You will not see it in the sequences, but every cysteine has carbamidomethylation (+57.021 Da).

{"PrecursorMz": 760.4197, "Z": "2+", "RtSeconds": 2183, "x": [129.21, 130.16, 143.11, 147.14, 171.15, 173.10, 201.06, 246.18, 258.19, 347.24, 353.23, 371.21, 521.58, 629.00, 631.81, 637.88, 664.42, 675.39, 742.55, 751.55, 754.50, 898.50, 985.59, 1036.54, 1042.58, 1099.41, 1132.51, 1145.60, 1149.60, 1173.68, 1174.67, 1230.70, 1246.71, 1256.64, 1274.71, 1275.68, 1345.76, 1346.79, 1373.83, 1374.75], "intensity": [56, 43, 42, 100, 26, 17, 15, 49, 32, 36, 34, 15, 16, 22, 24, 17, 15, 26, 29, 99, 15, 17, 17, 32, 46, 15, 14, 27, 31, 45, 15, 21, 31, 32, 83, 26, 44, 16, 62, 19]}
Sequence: GLSILNRGSSGMTVK
Match probability: 99%
Calculated monoisotopic mass: 1518.8188 Da | Explained intensity: 80%
Peak assignments: 129.21: y1-H2O+, 143.11: a2+, 147.14: y1+, 171.15: b2+, 246.18: y2+, 258.19: b3+, 347.24: y3+, 353.23: b4-H2O+, 371.21: b4+, 629.00: b13-H2O++, 631.81: y12++, 637.88: b13++, 675.39: y13++, 751.55: precursor-H2O++, 754.50: b7+, 898.50: b9+, 985.59: b10+, 1036.54: y10+, 1042.58: b11+, 1132.51: y11-NH3+, 1145.60: a12+, 1149.60: y11+, 1173.68: b12+, 1174.67: b12+ isotope, 1256.64: b13-H2O+, 1274.71: b13+, 1275.68: b13+ isotope, 1373.83: b14+, 1374.75: b14+ isotope

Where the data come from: The sample originates from Sus scrofa domesticus. Experimental condition: strain: Duroc; material: seminal plasma extracellular vesicles; method: nano-LC C18, Orbitrap Fusion Lumos, positive mode, data-dependent acquisition. The peptides result from digestion with trypsin. Which fragmentation method? HCD. Low-resolution MS/MS; allow 0.5 m/z on fragment masses.